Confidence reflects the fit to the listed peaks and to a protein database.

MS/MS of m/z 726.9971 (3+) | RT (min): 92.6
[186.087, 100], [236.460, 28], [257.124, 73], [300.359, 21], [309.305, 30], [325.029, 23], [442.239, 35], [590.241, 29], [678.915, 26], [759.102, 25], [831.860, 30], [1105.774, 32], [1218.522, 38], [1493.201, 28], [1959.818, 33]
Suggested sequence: GQALFDVTEGC[+57.0215]HLSC[+57.0215]LDEK [tentative]
What each peak is: 186.09 is b2 | 257.12 is b3 | 831.86 is y14^2 | 1218.52 is y10

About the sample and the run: Sample species: Sparus aurata. The sample: material: liver; trial: net handling; time: 45 days. The proteins had been digested by trypsin. The mass spectrometer used for acquisition was Q Exactive.